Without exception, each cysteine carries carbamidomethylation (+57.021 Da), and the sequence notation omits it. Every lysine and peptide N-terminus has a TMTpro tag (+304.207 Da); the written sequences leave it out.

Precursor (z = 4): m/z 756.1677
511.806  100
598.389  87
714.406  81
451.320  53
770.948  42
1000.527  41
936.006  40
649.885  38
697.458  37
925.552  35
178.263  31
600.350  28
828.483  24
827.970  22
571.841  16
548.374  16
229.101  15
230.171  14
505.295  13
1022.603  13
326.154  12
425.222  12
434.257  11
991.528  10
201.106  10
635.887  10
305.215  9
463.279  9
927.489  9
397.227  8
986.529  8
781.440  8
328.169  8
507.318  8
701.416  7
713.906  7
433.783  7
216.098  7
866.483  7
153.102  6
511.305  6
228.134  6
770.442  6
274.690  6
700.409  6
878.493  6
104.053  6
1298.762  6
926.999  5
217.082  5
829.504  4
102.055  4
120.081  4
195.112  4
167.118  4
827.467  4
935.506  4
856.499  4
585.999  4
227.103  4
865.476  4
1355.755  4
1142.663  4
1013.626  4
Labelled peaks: 451.320 -> y1 +K; 598.389 -> y2 +F; 697.458 -> y3 +V; 925.552 -> y5 +PM; 463.279 -> y5^2+; 1022.603 -> y6 +P; 511.806 -> y6^2+; 434.257 -> b1 +E; 433.783 -> b2^2+ +K; 1013.626 -> b3 +F; 507.318 -> b3^2+; 1142.663 -> b4 +E; 571.841 -> b4^2+; 600.350 -> b5^2+ +G; 1298.762 -> b6 +V; 649.885 -> b6^2+; 714.406 -> b7^2+ +E; 770.948 -> b8^2+ +L; 827.970 -> b9^2+ +N; 878.493 -> b10^2+ +T; 936.006 -> b11^2+ +D; 1000.527 -> b12^2+ +E; 926.999 -> b11-18^2+; 927.489 -> b11-17^2+; 991.528 -> b12-18^2+; 167.118 -> int(PP-28); 195.112 -> int(PP); 201.106 -> int(PM-28); 216.098 -> int(NT); 217.082 -> int(TD); 227.103 -> int(EP); 228.134 -> int(LN); 229.101 -> int(PM); 326.154 -> int(PPM); 328.169 -> int(PMV); 425.222 -> int(PPMV); 102.055 -> Imm-E; 104.053 -> Imm-M; 120.081 -> Imm-F; 305.215 -> whole tag
Match: EKFEGVELNTDEPPMVFK (confidence 99%)
Modifications: only the fixed ones | Chemical formula: C119[13C]21H220N24[15N]6O40S | Backbone bonds with an ion: 16 of 17 | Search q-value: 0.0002 | From protein: Ubiquitin carboxyl-terminal hydrolase 14 (Usp14, Q9JMA1) | Protein positions: 13-30 | Precursor neutral mass: 3020.642 Da

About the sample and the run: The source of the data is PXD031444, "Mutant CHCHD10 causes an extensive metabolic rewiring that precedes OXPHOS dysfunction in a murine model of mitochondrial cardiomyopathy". The sample under study is from Mus musculus. Recorded for this sample: material: heart. Digestion of the proteins employed trypsin. Data were collected with HCD fragmentation on Orbitrap Fusion Lumos.